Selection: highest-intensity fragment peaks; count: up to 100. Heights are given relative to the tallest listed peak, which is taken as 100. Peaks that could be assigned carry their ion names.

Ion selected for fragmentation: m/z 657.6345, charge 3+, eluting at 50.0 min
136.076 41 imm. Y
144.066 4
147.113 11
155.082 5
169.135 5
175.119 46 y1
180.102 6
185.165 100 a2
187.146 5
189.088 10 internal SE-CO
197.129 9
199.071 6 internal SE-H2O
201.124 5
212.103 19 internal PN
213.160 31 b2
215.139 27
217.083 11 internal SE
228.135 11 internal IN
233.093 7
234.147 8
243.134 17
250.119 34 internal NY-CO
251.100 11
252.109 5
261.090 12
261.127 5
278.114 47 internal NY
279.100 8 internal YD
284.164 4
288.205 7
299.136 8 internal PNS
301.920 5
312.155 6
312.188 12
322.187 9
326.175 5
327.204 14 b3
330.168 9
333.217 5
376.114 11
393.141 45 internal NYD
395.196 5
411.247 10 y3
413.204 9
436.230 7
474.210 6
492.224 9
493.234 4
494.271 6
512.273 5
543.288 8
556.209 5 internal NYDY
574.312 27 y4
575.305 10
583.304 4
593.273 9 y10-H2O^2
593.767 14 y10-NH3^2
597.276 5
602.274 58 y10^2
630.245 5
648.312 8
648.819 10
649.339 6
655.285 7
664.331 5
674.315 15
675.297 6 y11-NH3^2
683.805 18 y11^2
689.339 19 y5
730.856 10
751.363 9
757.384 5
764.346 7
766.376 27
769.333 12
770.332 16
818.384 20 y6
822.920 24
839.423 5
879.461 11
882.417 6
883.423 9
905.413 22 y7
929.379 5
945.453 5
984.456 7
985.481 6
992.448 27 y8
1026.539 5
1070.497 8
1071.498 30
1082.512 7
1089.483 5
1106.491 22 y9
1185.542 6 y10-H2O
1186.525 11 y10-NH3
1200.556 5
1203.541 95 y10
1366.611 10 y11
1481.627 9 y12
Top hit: VINYDYPNSSEDYVHR (almost certain)
PTMs: none
Formula: C87H123N23O30
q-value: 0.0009
Protein match: Probable ATP-dependent RNA helicase DDX17 (DDX17, Q92841)
Residues: 490-505
Taxon: Homo sapiens
Measured neutral mass: 1969.882 Da
Stretches of unproven order: V1-I2, V14-H15

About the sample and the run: This one is from Homo sapiens. Recorded for this sample: time: 7 h; method: label-free. Digestion of the proteins employed trypsin. Fragmentation = HCD.